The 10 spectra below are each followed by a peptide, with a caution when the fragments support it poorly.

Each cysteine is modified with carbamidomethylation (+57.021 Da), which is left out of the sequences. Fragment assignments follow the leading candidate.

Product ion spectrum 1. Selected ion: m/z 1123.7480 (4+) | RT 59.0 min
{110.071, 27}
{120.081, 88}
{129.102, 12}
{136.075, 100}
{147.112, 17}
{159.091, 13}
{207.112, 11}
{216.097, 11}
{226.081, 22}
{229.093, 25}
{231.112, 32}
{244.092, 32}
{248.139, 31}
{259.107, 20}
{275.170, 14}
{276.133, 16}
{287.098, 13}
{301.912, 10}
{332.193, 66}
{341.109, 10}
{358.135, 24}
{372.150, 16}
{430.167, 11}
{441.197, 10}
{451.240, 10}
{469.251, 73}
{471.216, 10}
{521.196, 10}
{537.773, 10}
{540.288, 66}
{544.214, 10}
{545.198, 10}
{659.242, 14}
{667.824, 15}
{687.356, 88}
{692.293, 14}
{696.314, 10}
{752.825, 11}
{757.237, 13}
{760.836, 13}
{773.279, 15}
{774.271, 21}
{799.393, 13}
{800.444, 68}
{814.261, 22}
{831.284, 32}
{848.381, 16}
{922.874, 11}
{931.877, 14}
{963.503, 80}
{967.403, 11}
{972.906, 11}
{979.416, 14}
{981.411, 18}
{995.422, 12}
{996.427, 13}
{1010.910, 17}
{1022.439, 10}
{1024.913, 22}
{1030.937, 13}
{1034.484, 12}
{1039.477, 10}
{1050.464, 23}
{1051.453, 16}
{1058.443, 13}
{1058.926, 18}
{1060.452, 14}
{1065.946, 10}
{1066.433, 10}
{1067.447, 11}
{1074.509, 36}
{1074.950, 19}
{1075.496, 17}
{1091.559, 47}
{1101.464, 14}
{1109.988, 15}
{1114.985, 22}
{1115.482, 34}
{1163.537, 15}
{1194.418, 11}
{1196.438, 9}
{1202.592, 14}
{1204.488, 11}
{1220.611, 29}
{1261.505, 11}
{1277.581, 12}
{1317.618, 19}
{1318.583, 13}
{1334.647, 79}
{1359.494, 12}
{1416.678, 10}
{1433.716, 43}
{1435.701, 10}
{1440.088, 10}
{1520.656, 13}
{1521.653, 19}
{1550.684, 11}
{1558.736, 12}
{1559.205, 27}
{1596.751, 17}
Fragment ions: 147.112 y1 | 275.170 y3 | 332.193 y4 | 469.251 y5 | 540.288 y6 | 687.356 y7 | 800.444 y8 | 963.503 y9 | 1091.559 y10 | 1220.611 y11 | 1334.647 y12 | 667.824 y12^2 | 1433.716 y13 | 1558.736 y28^2 | 1039.477 y28^3 | 276.133 b2 | 129.102 y1-H2O | 537.773 y10-NH3^2 | 1202.592 y11-H2O | 1317.618 y12-NH3 | 1416.678 y13-NH3 | 259.107 b2-NH3 | 430.167 b4-H2O | 544.214 b5-H2O | 545.198 b5-NH3 | 659.242 b6-NH3 | 773.279 b7-H2O | 774.271 b7-NH3 | 831.284 b8-NH3 | 1359.494 b12-NH3 | 1204.488 b22-H2O^2 | 1261.505 b23-NH3^2 | 1440.088 b26-NH3^2 | 248.139 a2 | 216.097 int(NE-CO) | 226.081 int(NE-H2O) | 229.093 int(NN) | 244.092 int(NE) | 287.098 int(GDN) | 358.135 int(NNE) | 372.150 int(NEQ) | 441.197 int(PIDD) | 471.216 int(INNE) | 521.196 int(NNEY) | 110.071 immonium H | 120.081 immonium F | 136.075 immonium Y
Call: QFGDNNDGM(ox)SFFPIDDNHGVMAINNEYVNEQYLFAHGGAK
Probability: 75%
Could also be: QFGDNNDGMSFFPIDDNHGVM(ox)AINNEYVNEQYLFAHGGAK [15%]
Positional isomers that this scan does not fully resolve.
Observed mass: 4490.963 Da

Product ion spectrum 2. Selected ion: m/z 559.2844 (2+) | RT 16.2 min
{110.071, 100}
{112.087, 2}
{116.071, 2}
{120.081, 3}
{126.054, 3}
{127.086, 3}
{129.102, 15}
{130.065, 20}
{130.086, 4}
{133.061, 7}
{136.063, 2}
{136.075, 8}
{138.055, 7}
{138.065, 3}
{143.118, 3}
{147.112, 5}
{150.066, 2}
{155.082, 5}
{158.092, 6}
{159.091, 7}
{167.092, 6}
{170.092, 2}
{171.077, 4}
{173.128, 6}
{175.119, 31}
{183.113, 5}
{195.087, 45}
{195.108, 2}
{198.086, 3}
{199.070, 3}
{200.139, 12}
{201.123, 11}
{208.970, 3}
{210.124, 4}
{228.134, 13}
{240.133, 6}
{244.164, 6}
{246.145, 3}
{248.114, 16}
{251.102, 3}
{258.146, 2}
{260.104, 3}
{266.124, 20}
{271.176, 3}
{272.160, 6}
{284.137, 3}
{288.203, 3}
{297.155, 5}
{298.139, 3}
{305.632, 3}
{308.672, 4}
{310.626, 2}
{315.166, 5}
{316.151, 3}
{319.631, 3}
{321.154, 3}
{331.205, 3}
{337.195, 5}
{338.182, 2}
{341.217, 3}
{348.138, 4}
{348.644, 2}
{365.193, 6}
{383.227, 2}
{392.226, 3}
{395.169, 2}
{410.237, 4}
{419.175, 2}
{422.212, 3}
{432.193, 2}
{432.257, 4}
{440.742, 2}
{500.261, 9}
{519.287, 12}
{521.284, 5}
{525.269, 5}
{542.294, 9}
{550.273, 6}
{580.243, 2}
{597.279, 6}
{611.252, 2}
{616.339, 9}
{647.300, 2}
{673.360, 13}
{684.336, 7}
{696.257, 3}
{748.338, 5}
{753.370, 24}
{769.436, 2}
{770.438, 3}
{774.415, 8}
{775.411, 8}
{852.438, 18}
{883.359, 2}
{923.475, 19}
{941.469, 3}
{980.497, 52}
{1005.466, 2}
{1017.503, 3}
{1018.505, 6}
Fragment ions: 175.119 y1 | 338.182 y2 | 597.279 y4 | 753.370 y6 | 852.438 y7 | 923.475 y8 | 980.497 y9 | 195.087 b2 | 266.124 b3 | 365.193 b4 | 422.212 b5 | 521.284 b6 | 158.092 y1-NH3 | 321.154 y2-NH3 | 248.114 b3-H2O | 167.092 a2 | 337.195 a4 | 550.273 prec-H2O^2 | 228.134 int(GAV) | 260.104 int(MQ) | 110.071 immonium H | 112.087 immonium R-NH3 | 136.075 immonium Y
Call: HGAVGVMQYR
Probability: 99%
PTMs: none
Formula: C48H76N16O13S
Share of listed intensity explained: 53%
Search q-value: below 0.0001
Observed mass: 1116.554 Da

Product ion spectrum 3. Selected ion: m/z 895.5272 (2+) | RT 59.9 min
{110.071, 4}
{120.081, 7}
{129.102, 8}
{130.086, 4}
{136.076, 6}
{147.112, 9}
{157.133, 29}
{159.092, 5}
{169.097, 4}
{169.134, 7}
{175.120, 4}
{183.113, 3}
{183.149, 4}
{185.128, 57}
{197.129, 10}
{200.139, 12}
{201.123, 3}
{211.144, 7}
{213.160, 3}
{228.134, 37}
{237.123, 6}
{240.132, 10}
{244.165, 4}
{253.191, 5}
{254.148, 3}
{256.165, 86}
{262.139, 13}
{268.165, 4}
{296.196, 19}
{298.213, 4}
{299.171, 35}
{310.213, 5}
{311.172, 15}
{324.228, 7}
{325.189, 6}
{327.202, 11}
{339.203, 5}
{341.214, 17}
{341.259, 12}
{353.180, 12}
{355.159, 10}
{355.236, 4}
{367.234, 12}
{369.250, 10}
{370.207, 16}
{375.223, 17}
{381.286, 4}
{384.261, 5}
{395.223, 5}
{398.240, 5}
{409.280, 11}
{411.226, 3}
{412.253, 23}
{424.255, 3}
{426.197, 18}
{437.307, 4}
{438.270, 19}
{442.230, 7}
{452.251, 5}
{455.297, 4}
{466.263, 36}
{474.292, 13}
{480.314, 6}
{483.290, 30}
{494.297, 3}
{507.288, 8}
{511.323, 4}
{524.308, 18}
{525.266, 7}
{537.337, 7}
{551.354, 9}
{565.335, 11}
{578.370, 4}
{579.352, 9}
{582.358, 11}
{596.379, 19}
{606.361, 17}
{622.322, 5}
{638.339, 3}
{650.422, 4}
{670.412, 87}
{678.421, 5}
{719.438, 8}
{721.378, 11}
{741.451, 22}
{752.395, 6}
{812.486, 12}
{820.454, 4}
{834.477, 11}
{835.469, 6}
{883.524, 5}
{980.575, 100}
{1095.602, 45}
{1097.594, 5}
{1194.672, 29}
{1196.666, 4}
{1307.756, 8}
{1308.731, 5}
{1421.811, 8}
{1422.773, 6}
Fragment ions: 147.112 y1 | 262.139 y2 | 375.223 y3 | 474.292 y4 | 670.412 y6 | 741.451 y7 | 812.486 y8 | 883.524 y9 | 980.575 y10 | 1095.602 y11 | 1194.672 y12 | 1307.756 y13 | 185.128 b2 | 256.165 b3 | 369.250 b4 | 483.290 b5 | 596.379 b6 | 129.102 y1-H2O | 130.086 y1-NH3 | 466.263 b5-NH3 | 578.370 b6-H2O | 579.352 b6-NH3 | 678.421 b7-NH3 | 157.133 a2 | 455.297 a5 | 169.097 int(PA) | 169.134 int(PV-CO) | 197.129 int(PV) | 200.139 int(IN-CO) | 213.160 int(LV) | 228.134 int(IN) | 240.132 int(PAA) | 268.165 int(APV) | 296.196 int(PVV) | 298.213 int(LAI) | 299.171 int(AIN) | 311.172 int(PAAA) | 327.202 int(NLV) | 339.203 int(AAPV) | 355.159 int(DPAA) | 367.234 int(APVV) | 409.280 int(PVVI) | 412.253 int(LAIN) | 442.230 int(NLVD) | 507.288 int(PAAAPV) | 524.308 int(PVVID)
Call: ALAINLVDPAAAPVVIDK
Probability: 99%
PTMs: none
Formula: C82H140N20O24
Share of listed intensity explained: 71%
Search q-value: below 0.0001
Observed mass: 1789.040 Da

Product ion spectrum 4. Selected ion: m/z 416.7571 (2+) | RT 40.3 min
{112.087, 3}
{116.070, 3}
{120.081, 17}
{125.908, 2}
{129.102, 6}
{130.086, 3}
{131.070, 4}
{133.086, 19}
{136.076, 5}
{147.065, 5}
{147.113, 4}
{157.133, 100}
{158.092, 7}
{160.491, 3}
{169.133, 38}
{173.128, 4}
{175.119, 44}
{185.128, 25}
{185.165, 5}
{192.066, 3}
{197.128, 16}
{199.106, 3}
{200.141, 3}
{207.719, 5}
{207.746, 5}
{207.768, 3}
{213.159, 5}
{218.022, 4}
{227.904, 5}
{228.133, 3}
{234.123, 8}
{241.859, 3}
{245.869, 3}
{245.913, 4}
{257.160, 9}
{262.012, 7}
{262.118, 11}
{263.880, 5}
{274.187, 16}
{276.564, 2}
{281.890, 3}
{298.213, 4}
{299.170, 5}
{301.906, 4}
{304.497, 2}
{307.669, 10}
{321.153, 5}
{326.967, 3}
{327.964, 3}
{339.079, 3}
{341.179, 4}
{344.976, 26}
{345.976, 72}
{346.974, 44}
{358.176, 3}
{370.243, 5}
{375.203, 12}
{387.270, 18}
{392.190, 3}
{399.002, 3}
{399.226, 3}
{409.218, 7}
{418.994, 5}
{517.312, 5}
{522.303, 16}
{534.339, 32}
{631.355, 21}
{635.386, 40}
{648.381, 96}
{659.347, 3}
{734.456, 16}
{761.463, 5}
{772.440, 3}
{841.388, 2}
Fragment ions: 175.119 y1 | 274.187 y2 | 387.270 y3 | 534.339 y4 | 648.381 y5 | 761.463 y6 | 185.128 b2 | 299.170 b3 | 158.092 y1-NH3 | 257.160 y2-NH3 | 370.243 y3-NH3 | 517.312 y4-NH3 | 631.355 y5-NH3 | 157.133 a2 | 185.165 int(LV-CO) | 200.141 int(LN-CO) | 213.159 int(LV) | 228.133 int(LN) | 234.123 int(NF-CO) | 262.118 int(NF) | 375.203 int(LNF) | 112.087 immonium R-NH3 | 120.081 immonium F
Call: ALNFLVR
Probability: 99%
PTMs: none
Formula: C39H65N11O9
Share of listed intensity explained: 50%
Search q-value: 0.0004
Observed mass: 831.500 Da

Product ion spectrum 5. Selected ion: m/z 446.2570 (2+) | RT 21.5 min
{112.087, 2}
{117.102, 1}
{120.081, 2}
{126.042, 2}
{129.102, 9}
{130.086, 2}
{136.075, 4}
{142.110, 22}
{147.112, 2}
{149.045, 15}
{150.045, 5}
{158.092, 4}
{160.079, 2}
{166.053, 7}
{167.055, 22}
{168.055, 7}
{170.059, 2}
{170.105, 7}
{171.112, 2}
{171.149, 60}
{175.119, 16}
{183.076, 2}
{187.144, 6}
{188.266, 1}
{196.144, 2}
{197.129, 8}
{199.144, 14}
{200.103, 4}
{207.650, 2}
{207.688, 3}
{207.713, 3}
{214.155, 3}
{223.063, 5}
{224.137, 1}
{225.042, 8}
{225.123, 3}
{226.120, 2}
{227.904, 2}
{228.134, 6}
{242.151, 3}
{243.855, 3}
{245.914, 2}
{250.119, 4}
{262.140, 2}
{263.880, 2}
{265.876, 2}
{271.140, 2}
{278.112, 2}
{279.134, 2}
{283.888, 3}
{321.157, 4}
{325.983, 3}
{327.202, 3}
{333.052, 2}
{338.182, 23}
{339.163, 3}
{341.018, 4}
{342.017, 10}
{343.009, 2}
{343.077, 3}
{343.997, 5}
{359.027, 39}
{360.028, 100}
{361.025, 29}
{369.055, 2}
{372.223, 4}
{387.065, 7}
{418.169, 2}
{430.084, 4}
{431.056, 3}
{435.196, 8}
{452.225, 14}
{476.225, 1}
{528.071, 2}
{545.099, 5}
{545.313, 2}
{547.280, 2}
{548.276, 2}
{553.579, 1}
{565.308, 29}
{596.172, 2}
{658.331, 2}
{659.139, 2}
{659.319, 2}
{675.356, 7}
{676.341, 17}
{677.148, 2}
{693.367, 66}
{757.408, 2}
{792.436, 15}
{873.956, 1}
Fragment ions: 175.119 y1 | 338.182 y2 | 452.225 y3 | 565.308 y4 | 693.367 y5 | 792.436 y6 | 199.144 b2 | 327.202 b3 | 158.092 y1-NH3 | 321.157 y2-NH3 | 435.196 y3-NH3 | 676.341 y5-NH3 | 171.149 a2 | 112.087 immonium R-NH3 | 136.075 immonium Y
Call: VVQLNYR
Probability: 98%
PTMs: none
Formula: C40H66N12O11
Share of listed intensity explained: 38%
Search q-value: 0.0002
Observed mass: 890.499 Da

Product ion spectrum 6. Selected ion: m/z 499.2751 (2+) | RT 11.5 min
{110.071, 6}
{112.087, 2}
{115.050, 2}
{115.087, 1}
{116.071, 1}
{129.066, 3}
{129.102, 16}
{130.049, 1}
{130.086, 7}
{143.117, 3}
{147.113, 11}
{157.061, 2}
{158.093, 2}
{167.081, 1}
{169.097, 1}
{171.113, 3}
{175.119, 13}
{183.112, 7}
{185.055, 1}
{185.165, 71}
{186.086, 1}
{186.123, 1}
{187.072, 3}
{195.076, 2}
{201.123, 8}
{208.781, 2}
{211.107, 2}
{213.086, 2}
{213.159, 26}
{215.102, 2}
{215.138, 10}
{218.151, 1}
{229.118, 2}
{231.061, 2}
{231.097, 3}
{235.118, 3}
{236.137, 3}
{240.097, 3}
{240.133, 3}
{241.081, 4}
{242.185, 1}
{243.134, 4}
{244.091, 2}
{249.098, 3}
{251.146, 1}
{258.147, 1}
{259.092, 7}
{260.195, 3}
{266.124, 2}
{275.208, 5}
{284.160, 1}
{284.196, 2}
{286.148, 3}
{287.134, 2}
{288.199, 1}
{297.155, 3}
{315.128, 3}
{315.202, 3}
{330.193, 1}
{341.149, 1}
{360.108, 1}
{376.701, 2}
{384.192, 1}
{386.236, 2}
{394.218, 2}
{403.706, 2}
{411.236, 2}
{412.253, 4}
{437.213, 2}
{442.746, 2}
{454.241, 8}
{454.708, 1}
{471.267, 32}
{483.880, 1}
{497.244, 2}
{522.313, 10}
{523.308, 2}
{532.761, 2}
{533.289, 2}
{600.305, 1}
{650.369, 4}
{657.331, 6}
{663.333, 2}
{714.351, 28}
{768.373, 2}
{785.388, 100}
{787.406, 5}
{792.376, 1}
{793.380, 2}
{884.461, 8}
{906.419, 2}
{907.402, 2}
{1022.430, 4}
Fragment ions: 175.119 y1 | 471.267 y4 | 600.305 y5 | 657.331 y6 | 714.351 y7 | 785.388 y8 | 884.461 y9 | 213.159 b2 | 284.196 b3 | 158.093 y1-NH3 | 286.148 y2-NH3 | 454.241 y4-NH3 | 384.192 y8-H2O^2 | 185.165 a2 | 115.050 int(GG) | 129.066 int(AG) | 143.117 int(VA-CO) | 169.097 int(PA) | 171.113 int(VA) | 186.086 int(AGG) | 187.072 int(GE) | 244.091 int(GGE) | 297.155 int(PAQ) | 315.128 int(AGGE) | 112.087 immonium R-NH3
Call: IVAGGEPAQR
Probability: 99%
PTMs: none
Formula: C42H72N14O14
Share of listed intensity explained: 61%
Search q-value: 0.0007
Observed mass: 996.536 Da

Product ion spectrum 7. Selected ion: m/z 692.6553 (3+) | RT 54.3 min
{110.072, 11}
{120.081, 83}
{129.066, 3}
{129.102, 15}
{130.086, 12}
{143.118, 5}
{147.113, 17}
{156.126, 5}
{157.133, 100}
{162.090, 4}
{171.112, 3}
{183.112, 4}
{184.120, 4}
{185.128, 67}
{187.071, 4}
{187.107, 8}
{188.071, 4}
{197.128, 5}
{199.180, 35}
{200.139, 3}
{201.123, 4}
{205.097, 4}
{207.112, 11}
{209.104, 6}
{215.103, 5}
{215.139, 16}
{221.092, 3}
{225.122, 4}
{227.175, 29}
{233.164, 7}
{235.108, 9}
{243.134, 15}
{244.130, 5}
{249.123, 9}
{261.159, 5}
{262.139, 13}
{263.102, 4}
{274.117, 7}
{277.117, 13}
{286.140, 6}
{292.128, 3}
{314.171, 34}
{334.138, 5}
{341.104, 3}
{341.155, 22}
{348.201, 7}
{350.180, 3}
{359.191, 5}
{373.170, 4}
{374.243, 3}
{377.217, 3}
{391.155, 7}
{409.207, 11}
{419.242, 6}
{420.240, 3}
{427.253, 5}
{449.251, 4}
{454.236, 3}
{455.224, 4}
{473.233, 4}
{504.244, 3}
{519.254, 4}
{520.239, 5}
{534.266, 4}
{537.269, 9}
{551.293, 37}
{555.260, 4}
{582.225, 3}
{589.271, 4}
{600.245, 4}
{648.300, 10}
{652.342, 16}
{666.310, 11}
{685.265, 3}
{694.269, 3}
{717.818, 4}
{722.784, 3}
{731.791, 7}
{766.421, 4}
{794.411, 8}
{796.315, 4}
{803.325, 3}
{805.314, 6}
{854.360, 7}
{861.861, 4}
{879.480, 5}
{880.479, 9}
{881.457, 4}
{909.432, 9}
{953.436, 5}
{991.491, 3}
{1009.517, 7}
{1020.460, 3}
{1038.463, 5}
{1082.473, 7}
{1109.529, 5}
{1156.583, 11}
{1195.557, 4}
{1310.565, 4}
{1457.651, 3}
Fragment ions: 147.113 y1 | 262.139 y2 | 359.191 y3 | 473.233 y4 | 854.360 y7 | 953.436 y8 | 1082.473 y9 | 1195.557 y10 | 1457.651 y12 | 235.108 b2 | 292.128 b3 | 520.239 b5 | 129.102 y1-H2O | 130.086 y1-NH3 | 244.130 y2-H2O | 455.224 y4-H2O | 589.271 y10-H2O^2 | 274.117 b3-H2O | 207.112 a2 | 286.140 int(GID) | 373.170 int(SGID) | 110.072 immonium H | 120.081 immonium F
Call: FSGIDVFDIEVDEHNPDK
Probability: 99%
PTMs: none
Formula: C92H134N22O33
Share of listed intensity explained: 25%
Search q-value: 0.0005
Observed mass: 2074.944 Da

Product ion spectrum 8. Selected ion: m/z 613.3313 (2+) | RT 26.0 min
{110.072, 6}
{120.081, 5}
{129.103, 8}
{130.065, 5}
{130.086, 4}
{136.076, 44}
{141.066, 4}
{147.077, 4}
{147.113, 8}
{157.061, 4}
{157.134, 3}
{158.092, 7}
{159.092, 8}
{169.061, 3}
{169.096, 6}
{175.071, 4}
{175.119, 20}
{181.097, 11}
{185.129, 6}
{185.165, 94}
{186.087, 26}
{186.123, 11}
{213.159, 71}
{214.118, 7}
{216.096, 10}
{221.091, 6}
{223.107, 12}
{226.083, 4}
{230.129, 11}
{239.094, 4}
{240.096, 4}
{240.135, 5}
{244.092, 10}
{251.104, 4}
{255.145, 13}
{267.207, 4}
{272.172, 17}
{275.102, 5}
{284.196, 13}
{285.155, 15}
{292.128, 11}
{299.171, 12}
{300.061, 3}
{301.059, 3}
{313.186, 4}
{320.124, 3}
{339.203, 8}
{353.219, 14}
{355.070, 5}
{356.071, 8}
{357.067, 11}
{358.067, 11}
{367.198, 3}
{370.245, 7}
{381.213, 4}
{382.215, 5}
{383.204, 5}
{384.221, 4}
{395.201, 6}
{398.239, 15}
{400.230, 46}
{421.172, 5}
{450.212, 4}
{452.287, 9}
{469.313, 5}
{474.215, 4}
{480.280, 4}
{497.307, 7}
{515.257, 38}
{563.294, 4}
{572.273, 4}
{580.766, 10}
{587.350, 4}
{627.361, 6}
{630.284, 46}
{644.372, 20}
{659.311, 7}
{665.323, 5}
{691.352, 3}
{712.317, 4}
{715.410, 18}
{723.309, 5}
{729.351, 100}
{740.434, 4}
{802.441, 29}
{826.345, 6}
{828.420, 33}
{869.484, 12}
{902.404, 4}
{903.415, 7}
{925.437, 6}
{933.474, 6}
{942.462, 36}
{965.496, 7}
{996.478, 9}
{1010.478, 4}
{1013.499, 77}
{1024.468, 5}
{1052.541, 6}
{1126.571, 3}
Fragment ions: 175.119 y1 | 272.172 y2 | 400.230 y3 | 515.257 y4 | 630.284 y5 | 729.351 y6 | 828.420 y7 | 942.462 y8 | 1013.499 y9 | 213.159 b2 | 284.196 b3 | 398.239 b4 | 497.307 b5 | 158.092 y1-NH3 | 255.145 y2-NH3 | 383.204 y3-NH3 | 925.437 y8-NH3 | 996.478 y9-NH3 | 381.213 b4-NH3 | 480.280 b5-NH3 | 185.165 a2 | 370.245 a4 | 469.313 a5 | 157.134 int(LA-CO) | 185.129 int(LA) | 186.087 int(AN) | 186.123 int(NV-CO) | 214.118 int(NV) | 216.096 int(DQ-CO) | 244.092 int(DQ) | 285.155 int(ANV) | 299.171 int(LAN) | 313.186 int(NVV) | 384.221 int(ANVV)
Call: VLANVVDDQPR
Probability: 99%
PTMs: none
Formula: C52H88N16O18
Share of listed intensity explained: 62%
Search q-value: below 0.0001
Observed mass: 1224.648 Da

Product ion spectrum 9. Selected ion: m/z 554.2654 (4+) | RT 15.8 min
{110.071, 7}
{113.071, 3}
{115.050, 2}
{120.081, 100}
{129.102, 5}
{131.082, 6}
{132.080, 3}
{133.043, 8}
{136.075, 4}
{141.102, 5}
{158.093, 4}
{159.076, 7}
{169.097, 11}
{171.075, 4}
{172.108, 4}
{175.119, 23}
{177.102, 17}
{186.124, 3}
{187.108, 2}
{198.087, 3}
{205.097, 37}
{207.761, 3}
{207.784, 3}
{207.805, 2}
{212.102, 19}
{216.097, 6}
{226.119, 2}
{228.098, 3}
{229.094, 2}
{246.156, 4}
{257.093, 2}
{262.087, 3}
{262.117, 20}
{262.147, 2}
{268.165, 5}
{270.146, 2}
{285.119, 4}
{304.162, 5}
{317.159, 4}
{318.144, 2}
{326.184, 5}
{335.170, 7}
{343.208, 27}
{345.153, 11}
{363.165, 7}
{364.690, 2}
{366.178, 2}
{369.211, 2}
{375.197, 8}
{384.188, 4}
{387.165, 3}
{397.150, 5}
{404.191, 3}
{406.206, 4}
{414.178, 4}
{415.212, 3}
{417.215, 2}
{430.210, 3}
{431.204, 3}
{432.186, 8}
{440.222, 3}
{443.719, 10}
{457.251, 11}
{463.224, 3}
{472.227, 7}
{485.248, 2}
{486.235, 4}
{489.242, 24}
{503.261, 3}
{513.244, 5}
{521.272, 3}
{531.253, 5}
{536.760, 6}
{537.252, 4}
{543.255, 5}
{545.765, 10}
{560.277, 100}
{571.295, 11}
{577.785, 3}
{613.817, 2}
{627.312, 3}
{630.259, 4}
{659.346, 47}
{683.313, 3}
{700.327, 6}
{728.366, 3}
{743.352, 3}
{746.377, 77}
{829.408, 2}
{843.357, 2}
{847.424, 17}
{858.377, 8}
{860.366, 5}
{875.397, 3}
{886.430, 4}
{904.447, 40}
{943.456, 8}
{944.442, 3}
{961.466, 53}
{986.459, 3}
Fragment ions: 175.119 y1 | 246.156 y2 | 343.208 y3 | 172.108 y3^2 | 457.251 y4 | 571.295 y5 | 700.327 y6 | 860.366 y7 | 159.076 b2 | 630.259 b6 | 743.352 b7 | 858.377 b8 | 986.459 b9 | 577.785 b11^2 | 627.312 b12^2 | 158.093 y1-NH3 | 326.184 y3-NH3 | 440.222 y4-NH3 | 683.313 y6-NH3 | 131.082 a2 | 110.071 immonium H | 133.043 immonium C(cam) | 136.075 immonium Y
Call: ASYHGNLDKPAVTCENNPAR
Probability: 99%
PTMs: only the fixed ones
Formula: C92H144N30O32S
Share of listed intensity explained: 16%
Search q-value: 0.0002
Observed mass: 2213.032 Da

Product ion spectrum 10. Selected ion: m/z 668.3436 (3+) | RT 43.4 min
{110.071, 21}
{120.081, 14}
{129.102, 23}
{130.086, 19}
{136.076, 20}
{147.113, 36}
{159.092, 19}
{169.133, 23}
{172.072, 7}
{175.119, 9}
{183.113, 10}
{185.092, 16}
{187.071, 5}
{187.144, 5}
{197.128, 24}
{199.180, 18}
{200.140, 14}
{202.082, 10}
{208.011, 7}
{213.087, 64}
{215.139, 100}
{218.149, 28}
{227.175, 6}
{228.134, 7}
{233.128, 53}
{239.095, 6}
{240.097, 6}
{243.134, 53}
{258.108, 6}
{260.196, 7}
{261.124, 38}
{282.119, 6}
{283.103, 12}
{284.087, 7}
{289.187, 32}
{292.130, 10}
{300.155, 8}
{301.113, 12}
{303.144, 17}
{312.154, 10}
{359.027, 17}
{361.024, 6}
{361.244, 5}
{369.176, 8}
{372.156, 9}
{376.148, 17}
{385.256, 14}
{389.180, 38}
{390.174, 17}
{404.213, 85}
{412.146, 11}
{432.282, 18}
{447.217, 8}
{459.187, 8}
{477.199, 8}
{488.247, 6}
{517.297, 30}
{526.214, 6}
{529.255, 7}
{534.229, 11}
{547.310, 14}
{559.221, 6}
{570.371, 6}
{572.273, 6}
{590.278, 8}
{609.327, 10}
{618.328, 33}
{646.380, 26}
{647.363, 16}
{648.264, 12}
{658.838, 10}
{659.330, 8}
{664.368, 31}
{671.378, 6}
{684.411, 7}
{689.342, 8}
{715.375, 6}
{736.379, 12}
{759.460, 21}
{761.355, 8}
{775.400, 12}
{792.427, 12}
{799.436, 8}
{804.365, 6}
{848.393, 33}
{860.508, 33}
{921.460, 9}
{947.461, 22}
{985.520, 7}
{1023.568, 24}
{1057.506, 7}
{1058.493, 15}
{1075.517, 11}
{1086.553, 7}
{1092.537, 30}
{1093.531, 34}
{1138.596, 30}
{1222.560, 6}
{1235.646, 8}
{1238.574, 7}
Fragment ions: 175.119 y1 | 385.256 y3 | 570.371 y5 | 684.411 y6 | 799.436 y7 | 985.520 y8 | 1086.553 y9 | 658.838 y11^2 | 715.375 y12^2 | 243.134 b2 | 390.174 b3 | 372.156 b3-H2O | 215.139 a2 | 159.092 immonium W
Call: LEM(ox)LALTETWDNGKPIR
Probability: 90%
PTMs: oxidation on M3
Formula: C88H143N23O28S
Share of listed intensity explained: 16%
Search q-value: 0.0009
Observed mass: 2002.009 Da

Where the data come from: Proteolysis: trypsin. Acquisition: HCD on Q Exactive.